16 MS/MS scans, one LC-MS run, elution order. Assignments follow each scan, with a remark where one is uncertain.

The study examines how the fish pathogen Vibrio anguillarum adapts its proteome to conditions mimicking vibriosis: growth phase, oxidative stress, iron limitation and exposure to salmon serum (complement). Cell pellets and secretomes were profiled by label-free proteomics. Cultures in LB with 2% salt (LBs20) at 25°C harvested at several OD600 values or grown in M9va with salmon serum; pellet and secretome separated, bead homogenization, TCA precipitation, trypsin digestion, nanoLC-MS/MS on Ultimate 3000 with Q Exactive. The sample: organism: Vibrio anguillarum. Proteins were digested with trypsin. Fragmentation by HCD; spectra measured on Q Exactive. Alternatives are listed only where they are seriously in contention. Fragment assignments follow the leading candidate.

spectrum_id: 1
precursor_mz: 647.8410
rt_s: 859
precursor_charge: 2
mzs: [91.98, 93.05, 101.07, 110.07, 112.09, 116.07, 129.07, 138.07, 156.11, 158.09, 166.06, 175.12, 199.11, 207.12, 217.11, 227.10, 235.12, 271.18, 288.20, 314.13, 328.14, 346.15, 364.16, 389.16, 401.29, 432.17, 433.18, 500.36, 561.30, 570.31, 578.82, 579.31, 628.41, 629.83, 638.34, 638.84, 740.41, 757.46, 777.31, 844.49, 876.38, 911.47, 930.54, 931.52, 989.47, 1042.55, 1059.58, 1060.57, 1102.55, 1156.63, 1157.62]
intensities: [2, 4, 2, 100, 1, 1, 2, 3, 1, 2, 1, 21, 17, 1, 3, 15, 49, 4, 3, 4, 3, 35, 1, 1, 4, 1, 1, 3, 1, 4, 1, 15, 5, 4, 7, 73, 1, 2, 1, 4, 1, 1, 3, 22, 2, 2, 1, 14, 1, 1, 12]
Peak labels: H immonium = 110.07, p-H2O^2 = 638.84, b2 = 235.12, b3-H2O = 346.15, y8 = 931.52, y1 = 175.12, internal-PE-CO = 199.11, y10^2 = 579.31, internal-PE = 227.10, y9 = 1060.57, y10 = 1157.62, y5 = 628.41, y7 = 844.49, internal-PES = 314.13, y2-NH3 = 271.18, y10-H2O^2 = 570.31, y3 = 401.29, y2 = 288.20, y4 = 500.36, b2-H2O = 217.11, y1-NH3 = 158.09, y6 = 757.46, y9-H2O = 1042.55, b9-H2O = 989.47, Q immonium = 101.07, b8-H2O = 876.38, a2 = 207.12, b7-H2O = 777.31, b7-H2O^2 = 389.16, R-NH3 immonium = 112.09, b3 = 364.16, internal-SSQ[Deamidated]Q = 432.17, b4-H2O = 433.18, b10-H2O = 1102.55
Call: HPESSQ[Deamidated]QVILR
Confidence: 95%
Intensity explained: 92%

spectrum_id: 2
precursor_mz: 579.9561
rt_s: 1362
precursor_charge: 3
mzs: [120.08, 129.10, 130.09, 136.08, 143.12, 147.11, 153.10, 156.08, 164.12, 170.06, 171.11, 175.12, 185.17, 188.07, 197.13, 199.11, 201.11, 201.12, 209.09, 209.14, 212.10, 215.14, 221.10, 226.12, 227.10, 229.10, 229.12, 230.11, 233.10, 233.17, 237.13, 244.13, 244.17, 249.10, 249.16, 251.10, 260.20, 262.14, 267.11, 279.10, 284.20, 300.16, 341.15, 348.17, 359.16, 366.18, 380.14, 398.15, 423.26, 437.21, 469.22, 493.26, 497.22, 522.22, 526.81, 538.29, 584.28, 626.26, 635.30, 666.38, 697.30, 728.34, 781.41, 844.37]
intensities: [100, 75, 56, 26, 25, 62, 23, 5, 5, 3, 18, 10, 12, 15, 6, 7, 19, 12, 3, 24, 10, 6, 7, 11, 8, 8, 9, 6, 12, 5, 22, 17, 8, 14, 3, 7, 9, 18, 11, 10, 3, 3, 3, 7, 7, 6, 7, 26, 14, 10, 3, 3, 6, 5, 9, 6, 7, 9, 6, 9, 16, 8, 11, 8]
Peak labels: F immonium = 120.08, y1-H2O = 129.10, y1 = 147.11, y1-NH3 = 130.09, Y immonium = 136.08, b3 = 398.15, internal-HV-CO = 209.14, internal-HV = 237.13, internal-N[Deamidated]K = 244.13, b6 = 697.30, internal-EH-H2O = 249.10, y3 = 423.26, a2 = 233.10, internal-VE-CO = 201.12, y6 = 781.41, internal-EH = 267.11, internal-DY = 279.10, internal-HVEA = 437.21, b5 = 626.26, y5 = 666.38, internal-VE = 229.12, y2 = 260.20, b7 = 844.37, internal-DY-CO = 251.10, internal-EHV-H2O = 348.17, internal-N[Deamidated]KD = 359.16, b3-H2O = 380.14, y4 = 538.29, b4 = 497.22, internal-EHV = 366.18, a4 = 469.22, internal-VEA = 300.16, y12^3 = 493.26
Call: MEHVEAFIN[Deamidated]KDYLK
Confidence: 99%
Intensity explained: 69%

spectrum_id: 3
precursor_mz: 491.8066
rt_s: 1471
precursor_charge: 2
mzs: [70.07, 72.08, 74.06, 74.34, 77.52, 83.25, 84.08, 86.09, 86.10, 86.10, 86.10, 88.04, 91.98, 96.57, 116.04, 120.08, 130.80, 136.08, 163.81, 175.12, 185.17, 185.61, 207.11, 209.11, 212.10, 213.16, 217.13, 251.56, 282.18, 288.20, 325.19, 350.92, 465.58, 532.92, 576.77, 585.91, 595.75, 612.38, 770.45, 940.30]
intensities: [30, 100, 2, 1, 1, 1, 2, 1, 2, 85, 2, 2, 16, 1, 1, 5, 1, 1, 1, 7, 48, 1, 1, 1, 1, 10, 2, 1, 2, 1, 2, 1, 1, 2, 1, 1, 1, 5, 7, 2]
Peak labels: no ion series assigned
Call: unknown

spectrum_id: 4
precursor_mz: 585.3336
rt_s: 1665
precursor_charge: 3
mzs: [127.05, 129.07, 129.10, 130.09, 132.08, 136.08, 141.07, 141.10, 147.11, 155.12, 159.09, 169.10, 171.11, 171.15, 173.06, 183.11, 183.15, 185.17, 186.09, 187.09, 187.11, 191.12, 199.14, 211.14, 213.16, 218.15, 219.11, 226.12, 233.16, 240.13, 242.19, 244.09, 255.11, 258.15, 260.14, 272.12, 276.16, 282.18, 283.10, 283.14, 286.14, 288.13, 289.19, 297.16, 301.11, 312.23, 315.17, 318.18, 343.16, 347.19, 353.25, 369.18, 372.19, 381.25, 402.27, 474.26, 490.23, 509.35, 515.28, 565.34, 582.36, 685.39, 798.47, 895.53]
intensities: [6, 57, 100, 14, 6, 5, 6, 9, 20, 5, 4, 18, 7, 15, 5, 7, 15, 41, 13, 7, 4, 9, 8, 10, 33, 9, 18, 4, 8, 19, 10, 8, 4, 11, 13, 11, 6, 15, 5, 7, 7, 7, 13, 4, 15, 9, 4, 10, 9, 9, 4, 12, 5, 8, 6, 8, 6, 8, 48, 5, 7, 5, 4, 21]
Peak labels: y1-H2O = 129.10, b2 = 129.07, y5 = 515.28, y9 = 895.53, y1 = 147.11, internal-PAA = 240.13, b4 = 301.11, internal-PLA = 282.18, y1-NH3 = 130.09, b3 = 186.09, internal-PAAE = 369.18, y5^2 = 258.15, internal-GDV = 272.12, internal-VAF = 318.18, internal-AGDV = 343.16, y3 = 347.19, internal-PLAV = 381.25, internal-AGD = 244.09, internal-DVA = 286.14, y2 = 276.16, b4-H2O = 283.10, y7 = 685.39, y8 = 798.47
Call: GAGDVAFIKPLAVPAAEK
Confidence: 99%
Intensity explained: 53%

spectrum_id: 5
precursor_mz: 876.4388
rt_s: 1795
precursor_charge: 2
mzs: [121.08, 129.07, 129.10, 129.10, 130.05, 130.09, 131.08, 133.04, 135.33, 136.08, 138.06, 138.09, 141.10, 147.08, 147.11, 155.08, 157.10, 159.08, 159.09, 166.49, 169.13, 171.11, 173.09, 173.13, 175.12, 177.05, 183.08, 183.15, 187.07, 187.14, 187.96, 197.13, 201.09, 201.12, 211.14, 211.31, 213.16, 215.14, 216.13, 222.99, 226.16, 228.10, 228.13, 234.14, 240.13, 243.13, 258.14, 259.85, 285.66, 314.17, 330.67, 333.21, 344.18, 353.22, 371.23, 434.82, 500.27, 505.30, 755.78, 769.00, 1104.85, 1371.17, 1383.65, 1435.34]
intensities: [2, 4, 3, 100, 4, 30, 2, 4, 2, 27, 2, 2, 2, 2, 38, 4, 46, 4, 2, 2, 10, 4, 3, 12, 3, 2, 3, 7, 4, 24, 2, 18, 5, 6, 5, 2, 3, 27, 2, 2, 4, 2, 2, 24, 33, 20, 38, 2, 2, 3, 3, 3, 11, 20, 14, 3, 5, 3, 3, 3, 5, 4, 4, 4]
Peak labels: a1 = 129.10, b1 = 157.10, b2 = 258.14, y1 = 147.11, b2-H2O = 240.13, y1-NH3 = 130.09, internal-TL = 215.14, internal-TL-CO = 187.14, y2 = 234.14, b3-H2O = 353.22, internal-LE = 243.13, internal-TL-H2O = 197.13, b3 = 371.23, internal-TV-CO = 173.13, internal-TLE = 344.18, internal-TV = 201.12, internal-EA = 201.09, b4 = 500.27, internal-EG = 187.07, internal-AT-H2O = 155.08, internal-SA = 159.08, internal-AT = 173.09, y3 = 333.21, y5 = 505.30, internal-LEA = 314.17, internal-EA-H2O = 183.08, y2-H2O = 216.13, internal-SA-CO = 131.08
Call: [Carbamyl]-LTLEAEGSSASSAATVSK
Confidence: 40%

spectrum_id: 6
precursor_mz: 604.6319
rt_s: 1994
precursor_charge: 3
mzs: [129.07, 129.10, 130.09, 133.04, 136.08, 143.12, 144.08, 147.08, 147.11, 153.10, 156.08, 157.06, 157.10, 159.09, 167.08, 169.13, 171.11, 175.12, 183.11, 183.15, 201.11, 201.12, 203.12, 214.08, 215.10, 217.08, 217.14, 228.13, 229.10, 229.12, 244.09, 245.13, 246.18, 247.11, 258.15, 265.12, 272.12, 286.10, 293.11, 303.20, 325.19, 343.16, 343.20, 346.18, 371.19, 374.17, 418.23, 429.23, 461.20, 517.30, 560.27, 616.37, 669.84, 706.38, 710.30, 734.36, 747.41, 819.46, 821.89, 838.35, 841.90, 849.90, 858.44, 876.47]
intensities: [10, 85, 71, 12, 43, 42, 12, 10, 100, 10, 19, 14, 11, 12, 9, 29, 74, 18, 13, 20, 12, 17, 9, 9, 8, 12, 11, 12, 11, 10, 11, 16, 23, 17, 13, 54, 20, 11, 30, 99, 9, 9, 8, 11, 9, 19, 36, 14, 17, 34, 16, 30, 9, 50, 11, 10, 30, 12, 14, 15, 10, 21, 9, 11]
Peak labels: y1 = 147.11, y3 = 303.20, y1-H2O = 129.10, b2 = 171.11, y1-NH3 = 130.09, a2 = 143.12, y4 = 418.23, y5 = 517.30, y7 = 747.41, y6 = 616.37, y2 = 246.18, y16^2 = 849.90, internal-VDG = 272.12, internal-EV-CO = 201.12, b8 = 838.35, y8-H2O^2 = 429.23, b3 = 258.15, internal-SE = 217.08, internal-QV = 228.13, y4-NH3^2 = 201.11, b7 = 710.30, internal-GV = 157.10, internal-EV = 229.12, b2-H2O = 153.10, y13^2 = 734.36, internal-VVDG = 371.19, y8-NH3 = 858.44, y12^2 = 669.84, internal-VD = 215.10
Call: LGSSEVDQVQMVVDGVK with a sodium ion in place of a proton (+21.982 Da); the site is not settled
Confidence: 90%

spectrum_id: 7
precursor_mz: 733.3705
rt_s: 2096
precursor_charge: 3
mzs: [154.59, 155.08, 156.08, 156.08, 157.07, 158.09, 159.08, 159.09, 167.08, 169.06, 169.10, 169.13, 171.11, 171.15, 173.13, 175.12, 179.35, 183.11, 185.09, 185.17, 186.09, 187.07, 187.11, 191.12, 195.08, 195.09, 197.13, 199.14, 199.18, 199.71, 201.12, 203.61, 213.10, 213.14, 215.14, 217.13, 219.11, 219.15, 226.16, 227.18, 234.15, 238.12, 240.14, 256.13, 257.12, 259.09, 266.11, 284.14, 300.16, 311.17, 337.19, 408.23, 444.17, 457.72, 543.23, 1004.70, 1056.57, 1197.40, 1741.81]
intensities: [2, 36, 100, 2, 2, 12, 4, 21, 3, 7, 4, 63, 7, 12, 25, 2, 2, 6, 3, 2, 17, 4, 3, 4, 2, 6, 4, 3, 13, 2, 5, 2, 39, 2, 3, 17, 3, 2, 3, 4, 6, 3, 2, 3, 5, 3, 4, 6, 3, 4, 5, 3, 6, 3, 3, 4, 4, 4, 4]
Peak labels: y1 = 156.08, y2 = 213.10, a2 = 173.13, y4 = 444.17, b2-H2O = 183.11, y3 = 284.14, y2-H2O = 195.09, b2 = 201.12, internal-NAA = 257.12, internal-PVN = 311.17, y5 = 543.23, internal-ELG = 300.16
Call: SLKEELGIEGPVNAAFVC[Carbamidomethyl]AGH
Confidence: 80%

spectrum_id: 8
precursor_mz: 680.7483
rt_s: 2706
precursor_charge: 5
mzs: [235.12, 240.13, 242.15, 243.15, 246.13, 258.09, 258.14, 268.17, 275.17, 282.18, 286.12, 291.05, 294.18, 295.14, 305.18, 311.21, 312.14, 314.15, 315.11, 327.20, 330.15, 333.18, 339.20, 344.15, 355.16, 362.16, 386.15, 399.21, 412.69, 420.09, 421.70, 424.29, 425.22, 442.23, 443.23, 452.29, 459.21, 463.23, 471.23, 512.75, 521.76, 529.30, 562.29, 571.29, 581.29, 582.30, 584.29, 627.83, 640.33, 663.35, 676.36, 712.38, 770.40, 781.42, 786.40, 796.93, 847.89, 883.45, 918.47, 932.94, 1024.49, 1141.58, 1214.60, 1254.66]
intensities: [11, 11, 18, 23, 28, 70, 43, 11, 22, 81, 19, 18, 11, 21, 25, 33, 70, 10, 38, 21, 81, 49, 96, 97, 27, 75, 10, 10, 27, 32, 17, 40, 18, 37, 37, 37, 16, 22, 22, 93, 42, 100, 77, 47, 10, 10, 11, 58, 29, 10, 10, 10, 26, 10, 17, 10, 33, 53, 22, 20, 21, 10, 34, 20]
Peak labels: no ion series assigned
Call: none found

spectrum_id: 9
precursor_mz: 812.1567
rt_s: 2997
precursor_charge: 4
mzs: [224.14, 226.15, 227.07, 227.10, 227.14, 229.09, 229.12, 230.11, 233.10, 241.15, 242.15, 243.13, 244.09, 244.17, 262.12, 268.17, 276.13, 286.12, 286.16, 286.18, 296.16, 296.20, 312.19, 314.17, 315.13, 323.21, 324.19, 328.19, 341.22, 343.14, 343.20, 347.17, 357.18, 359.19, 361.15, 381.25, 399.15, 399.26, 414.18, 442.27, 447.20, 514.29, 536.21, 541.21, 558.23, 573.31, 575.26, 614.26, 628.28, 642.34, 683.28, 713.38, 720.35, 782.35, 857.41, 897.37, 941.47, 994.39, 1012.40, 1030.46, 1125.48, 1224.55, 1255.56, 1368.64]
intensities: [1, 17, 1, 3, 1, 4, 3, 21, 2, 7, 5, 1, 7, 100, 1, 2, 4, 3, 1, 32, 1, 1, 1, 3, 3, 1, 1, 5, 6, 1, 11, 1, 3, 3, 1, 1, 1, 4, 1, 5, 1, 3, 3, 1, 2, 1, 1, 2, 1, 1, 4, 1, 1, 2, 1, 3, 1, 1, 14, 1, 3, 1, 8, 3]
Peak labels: y2 = 244.17, b3 = 286.18, internal-TQ = 230.11, y2-H2O = 226.15, internal-TQL = 343.20, y11 = 1255.56, internal-DQ = 244.09, internal-QLV = 341.22, internal-QL = 242.15, internal-TQLV = 442.27, internal-VLD = 328.19, b4 = 399.26, internal-FQ = 276.13, internal-NN = 229.09, internal-PEGDHF = 683.28, internal-LD = 229.12, internal-PE = 227.10, internal-PEGDH = 536.21, y12 = 1368.64, internal-DQA = 315.13, internal-LDQ = 357.18, b5 = 514.29, y3 = 359.19, b3-H2O = 268.17, y2-NH3 = 227.14, b7 = 713.38, internal-NF = 262.12, y6 = 720.35, b9 = 941.47, internal-FQA = 347.17, internal-PEGD = 399.15, internal-ANNF = 447.20, y11^2 = 628.28, b4-H2O = 381.25, b6 = 642.34, y7 = 857.41
Call: SVVLDQANNFQAM[Oxidation]TQLVIPEGDHFVDDPK picked at isotope +2
Confidence: 85%
Intensity explained: 81%

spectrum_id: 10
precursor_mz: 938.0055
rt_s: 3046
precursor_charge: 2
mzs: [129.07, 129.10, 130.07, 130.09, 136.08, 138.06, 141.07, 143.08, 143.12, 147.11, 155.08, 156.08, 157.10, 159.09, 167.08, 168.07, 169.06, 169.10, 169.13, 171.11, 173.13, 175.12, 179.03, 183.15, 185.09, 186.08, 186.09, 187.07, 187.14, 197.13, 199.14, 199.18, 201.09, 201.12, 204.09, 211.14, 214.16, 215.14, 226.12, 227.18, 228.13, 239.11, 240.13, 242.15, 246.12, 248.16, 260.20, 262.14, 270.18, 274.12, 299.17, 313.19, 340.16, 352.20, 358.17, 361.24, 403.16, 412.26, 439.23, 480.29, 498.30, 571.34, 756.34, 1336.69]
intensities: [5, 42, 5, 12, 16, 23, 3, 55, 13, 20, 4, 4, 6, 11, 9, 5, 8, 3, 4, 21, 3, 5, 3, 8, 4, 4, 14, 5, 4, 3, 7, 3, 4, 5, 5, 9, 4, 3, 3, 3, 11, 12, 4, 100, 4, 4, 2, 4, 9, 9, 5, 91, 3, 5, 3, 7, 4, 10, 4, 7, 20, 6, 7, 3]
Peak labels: b2 = 242.15, b3 = 313.19, b1 = 143.08, y1-H2O = 129.10, internal-VA = 171.11, y1 = 147.11, y4 = 498.30, Y immonium = 136.08, internal-VA-CO = 143.12, y1-NH3 = 130.09, internal-HT = 239.11, internal-VQ = 228.13, b4 = 412.26, internal-VAV = 270.18, y4-H2O = 480.29, y3 = 361.24, internal-IHT = 352.20, internal-AVQ = 299.17, internal-TI-CO = 187.14, a2 = 214.16, internal-LI = 227.18, internal-LI-CO = 199.18, internal-TI = 215.14, internal-TI-H2O = 197.13, y2 = 260.20
Call: [Carbamyl]-VVAVQYDDFALIHTIK
Confidence: 90%
Intensity explained: 68%

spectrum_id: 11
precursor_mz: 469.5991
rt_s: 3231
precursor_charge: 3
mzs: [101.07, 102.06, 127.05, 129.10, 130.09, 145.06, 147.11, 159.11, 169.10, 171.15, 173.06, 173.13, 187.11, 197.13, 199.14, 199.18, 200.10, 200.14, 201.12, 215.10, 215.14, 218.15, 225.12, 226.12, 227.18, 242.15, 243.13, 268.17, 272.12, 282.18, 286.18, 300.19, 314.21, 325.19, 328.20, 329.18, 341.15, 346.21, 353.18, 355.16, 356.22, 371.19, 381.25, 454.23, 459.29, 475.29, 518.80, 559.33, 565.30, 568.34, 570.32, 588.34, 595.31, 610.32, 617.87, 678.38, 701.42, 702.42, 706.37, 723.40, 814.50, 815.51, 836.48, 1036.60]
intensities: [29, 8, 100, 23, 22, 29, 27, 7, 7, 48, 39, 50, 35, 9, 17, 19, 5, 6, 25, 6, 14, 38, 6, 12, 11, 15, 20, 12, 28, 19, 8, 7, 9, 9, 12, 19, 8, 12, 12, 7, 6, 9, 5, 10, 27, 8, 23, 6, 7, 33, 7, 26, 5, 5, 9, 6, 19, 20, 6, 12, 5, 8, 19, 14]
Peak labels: b2 = 173.06, y2 = 218.15, y10^2 = 568.34, Q immonium = 101.07, a2 = 145.06, b3 = 272.12, y1 = 147.11, y4 = 459.29, y2-NH3 = 201.12, y1-H2O = 129.10, y9^2 = 518.80, y1-NH3 = 130.09, y3-NH3 = 329.18, internal-VSI-H2O = 282.18, y7 = 836.48, y9 = 1036.60, y3 = 346.21, y6 = 723.40, y3-H2O = 328.20, internal-VVS-H2O = 268.17, b4-H2O = 353.18, b4 = 371.19, internal-SIL = 314.21, y11^2 = 617.87, y8^2 = 475.29, internal-VVS = 286.18, internal-VSI = 300.19, y6-NH3 = 706.37, y2-H2O = 200.14, y10-H2O^2 = 559.33, y5 = 610.32
Call: GDVVSILLELQAK with a sodium ion in place of a proton (+21.982 Da) (unlocalised)
Confidence: 90%

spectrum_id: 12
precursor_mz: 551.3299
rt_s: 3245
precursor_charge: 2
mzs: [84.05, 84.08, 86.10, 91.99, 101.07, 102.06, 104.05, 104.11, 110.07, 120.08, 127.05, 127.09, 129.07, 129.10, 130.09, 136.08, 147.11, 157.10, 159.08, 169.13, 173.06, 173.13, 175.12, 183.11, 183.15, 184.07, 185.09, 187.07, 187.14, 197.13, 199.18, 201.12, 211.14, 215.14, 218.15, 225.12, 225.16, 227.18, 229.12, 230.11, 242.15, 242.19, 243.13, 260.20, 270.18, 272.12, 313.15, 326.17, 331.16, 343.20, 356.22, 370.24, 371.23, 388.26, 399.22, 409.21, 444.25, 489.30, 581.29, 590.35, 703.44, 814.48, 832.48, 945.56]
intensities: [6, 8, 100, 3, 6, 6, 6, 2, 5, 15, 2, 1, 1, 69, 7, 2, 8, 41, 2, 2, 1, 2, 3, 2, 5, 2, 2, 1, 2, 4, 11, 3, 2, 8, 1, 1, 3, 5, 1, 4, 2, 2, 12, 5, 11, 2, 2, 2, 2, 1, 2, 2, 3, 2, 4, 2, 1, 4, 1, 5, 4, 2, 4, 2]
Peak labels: L/I immonium = 86.10, a1 = 129.10, b1 = 157.10, internal-IE = 243.13, b2 = 270.18, y1 = 147.11, internal-LT = 215.14, K-NH3 immonium = 84.08, y1-NH3 = 130.09, Q immonium = 101.07, E immonium = 102.06, E-H2O immonium = 84.05, y5 = 590.35, y2 = 260.20, b3 = 399.22, y7 = 832.48, y6 = 703.44, y4 = 489.30, internal-TQ = 230.11, internal-LT-H2O = 197.13, a3 = 371.23, internal-LT-CO = 187.14, internal-TTQ = 331.16, y3-H2O = 370.24, a2 = 242.19, internal-IEL = 356.22, y3 = 388.26, y8 = 945.56, internal-QL = 242.15, internal-TTQ-H2O = 313.15, internal-LTTQ = 444.25, internal-TQL = 343.20, internal-IE-H2O = 225.12
Call: [Carbamyl]-IIELTTQLK
Confidence: 90%
Intensity explained: 78%

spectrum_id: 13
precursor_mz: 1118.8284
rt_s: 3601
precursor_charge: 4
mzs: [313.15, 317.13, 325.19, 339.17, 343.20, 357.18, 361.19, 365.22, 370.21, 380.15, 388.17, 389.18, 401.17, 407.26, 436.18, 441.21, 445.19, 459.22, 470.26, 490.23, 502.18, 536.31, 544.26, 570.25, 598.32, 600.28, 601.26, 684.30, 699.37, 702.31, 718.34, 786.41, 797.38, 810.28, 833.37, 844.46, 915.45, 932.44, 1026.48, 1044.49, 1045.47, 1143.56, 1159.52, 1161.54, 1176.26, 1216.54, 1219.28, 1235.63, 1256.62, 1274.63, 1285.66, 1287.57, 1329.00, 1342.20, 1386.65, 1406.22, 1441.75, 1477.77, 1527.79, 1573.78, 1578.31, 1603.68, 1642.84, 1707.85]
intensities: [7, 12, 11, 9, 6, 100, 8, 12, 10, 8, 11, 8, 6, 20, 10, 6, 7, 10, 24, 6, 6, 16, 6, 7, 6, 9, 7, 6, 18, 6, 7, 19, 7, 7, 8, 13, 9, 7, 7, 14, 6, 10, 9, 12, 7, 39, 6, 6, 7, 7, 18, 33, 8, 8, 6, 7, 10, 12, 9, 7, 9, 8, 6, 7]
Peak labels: b3 = 357.18, b4 = 470.26, y22^2 = 1285.66, b6 = 699.37, y7 = 844.46, internal-IQT-H2O = 325.19, internal-QQM = 388.17, internal-QTTQ = 459.22, internal-QIQ = 370.21, y25^2 = 1441.75, y27^2 = 1527.79, y28^2 = 1578.31, b3-H2O = 339.17, y23^2 = 1342.20, y13 = 1573.78, y24^2 = 1406.22, y30^2 = 1707.85, b5 = 598.32, internal-IQT = 343.20
Call: DLQIQTTQQMQTTAAQITALLQQVQDKEDEIDRVQAENK picked at isotope +2
Confidence: 85%
Intensity explained: 40%

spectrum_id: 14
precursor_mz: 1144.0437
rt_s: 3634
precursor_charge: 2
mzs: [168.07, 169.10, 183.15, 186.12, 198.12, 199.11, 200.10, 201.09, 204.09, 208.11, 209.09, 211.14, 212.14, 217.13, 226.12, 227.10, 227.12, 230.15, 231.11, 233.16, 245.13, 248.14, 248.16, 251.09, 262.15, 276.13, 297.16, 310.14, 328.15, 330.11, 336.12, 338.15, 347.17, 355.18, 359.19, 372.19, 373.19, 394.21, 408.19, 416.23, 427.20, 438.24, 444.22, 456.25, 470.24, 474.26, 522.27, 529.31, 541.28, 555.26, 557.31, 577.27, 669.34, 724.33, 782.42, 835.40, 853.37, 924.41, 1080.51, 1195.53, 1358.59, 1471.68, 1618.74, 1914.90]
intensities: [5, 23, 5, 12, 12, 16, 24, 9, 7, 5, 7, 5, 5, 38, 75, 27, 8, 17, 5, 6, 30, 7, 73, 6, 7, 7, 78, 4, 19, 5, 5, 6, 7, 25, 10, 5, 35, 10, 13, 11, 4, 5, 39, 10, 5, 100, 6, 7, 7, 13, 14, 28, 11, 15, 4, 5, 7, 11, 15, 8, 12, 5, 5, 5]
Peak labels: y4 = 474.26, internal-QPA = 297.16, internal-PQ = 226.12, y2 = 248.16, internal-PAQF = 444.22, a2 = 217.13, b3 = 373.19, b2 = 245.13, y5 = 577.27, internal-PE = 227.10, b3-H2O = 355.18, internal-AQ = 200.10, internal-PA = 169.10, internal-PET = 328.15, y2-H2O = 230.15, internal-PE-CO = 199.11, y6 = 724.33, y10 = 1080.51, internal-PAQFI = 557.31, y12 = 1358.59, internal-PQ-CO = 198.12, b6 = 669.34, y8 = 924.41, y3-H2O = 359.19, internal-PQPA = 394.21, y4-H2O = 456.25, internal-AE = 201.09, y11 = 1195.53, b2-H2O = 227.12, internal-AQF = 347.17, internal-QF = 276.13, b5 = 541.28, internal-PE-H2O = 209.09, y7 = 853.37, internal-QF-CO = 248.14, internal-PQPAQ = 522.27, internal-FC = 251.09, internal-CPE = 330.11, internal-YDG = 336.12, y17 = 1914.90, y14 = 1618.74, y13 = 1471.68, b4 = 470.24, internal-PET-H2O = 310.14
Call: FPQPAQFIYDGVAEFCPETK
Confidence: 99%
Intensity explained: 87%

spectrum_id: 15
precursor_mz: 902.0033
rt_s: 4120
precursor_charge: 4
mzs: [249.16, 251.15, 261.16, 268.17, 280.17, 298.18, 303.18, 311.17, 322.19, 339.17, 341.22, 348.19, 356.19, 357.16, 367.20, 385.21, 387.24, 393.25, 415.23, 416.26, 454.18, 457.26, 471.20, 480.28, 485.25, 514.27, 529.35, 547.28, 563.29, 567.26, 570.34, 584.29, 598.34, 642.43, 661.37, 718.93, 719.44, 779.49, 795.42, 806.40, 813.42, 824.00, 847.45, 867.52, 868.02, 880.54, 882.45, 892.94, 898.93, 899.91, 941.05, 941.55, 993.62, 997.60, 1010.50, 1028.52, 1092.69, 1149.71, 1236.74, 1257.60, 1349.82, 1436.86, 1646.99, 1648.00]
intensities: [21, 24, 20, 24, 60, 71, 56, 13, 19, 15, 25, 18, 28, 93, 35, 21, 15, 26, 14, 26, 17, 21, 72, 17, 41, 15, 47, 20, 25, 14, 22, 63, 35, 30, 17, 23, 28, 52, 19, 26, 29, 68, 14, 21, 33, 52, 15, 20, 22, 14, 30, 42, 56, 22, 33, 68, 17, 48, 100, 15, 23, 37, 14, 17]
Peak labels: y12 = 1236.74, internal-QPM = 357.16, internal-PMQN = 471.20, internal-SPI = 298.18, y16^2 = 824.00, b9 = 1028.52, internal-PMQNL = 584.29, internal-SPI-H2O = 280.17, y3 = 303.18, y9 = 993.62, y7 = 779.49, y8 = 880.54, y11 = 1149.71, y5 = 529.35, y18^2 M+1 = 941.55, b4 = 485.25, y14 = 1436.86, b5 = 598.34, b9-H2O = 1010.50, y17^2 M+1 = 868.02, y6 = 642.43, y18^2 = 941.05, b7 = 813.42, y14^2 M+1 = 719.44, internal-QNL = 356.19, y4 = 416.26, b14^2 = 806.40, internal-NLL = 341.22, b10^2 = 563.29, internal-HL = 251.15, y13 = 1349.82, y14^2 = 718.93, y19^2 = 997.60, a5 = 570.34, y17^2 = 867.52, a4 = 457.26, a2 = 249.16, internal-SPIS = 385.21, internal-LF = 261.16, b7-H2O = 795.42, internal-AHL = 322.19, b3 = 348.19, y16 M+1 = 1648.00, y10 = 1092.69, b8-H2O = 882.45, y16 = 1646.99
Call: LYAHLSQSQPMQNLLFSPISISGVLTHLLLGAR
Confidence: 70%
Competing matches: LYAHLSQSQPMKNLLFSPISISGVLTHLLLGAR, 30%
More than one peptide fits the precursor and some of the fragments.

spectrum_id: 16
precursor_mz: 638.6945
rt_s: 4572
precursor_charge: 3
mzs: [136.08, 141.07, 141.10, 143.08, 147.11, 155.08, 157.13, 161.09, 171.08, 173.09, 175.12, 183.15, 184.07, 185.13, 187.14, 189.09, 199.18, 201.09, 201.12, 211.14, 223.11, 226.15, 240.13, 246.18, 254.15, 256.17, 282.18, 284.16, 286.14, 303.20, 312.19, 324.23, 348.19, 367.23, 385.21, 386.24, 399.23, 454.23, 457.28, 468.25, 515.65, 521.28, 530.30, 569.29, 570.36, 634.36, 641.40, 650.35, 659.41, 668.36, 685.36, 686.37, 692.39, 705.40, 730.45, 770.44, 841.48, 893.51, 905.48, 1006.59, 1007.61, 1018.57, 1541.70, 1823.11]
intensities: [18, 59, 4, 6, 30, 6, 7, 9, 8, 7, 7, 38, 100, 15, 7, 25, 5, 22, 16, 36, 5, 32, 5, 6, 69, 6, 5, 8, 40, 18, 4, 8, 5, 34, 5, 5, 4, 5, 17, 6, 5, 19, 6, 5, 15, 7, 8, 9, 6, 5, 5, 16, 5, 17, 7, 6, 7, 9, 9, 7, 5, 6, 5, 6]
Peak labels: internal-LGD = 286.14, y1 = 147.11, b2 = 189.09, y5 = 521.28, y3 = 303.20, y5-CH4SO = 457.28, y7 = 705.40, b7 = 686.37, y6-CH4SO = 570.36, y9 = 905.48, a2 = 161.09, y7-CH4SO = 641.40, b2-H2O = 171.08, b3-H2O = 284.16, internal-PLI = 324.23, y9-CH4SO = 841.48, y6 = 634.36, internal-ALA = 256.17, y10 = 1018.57, y8-CH4SO = 770.44, y2 = 246.18, y4-CH4SO = 386.24, b7-H2O = 668.36, internal-GDLV = 385.21, b6-H2O = 569.29, internal-LGDL = 399.23
Call: STLGDLVPLIAEALAM[Oxidation]GVK
Confidence: 99%
Intensity explained: 34%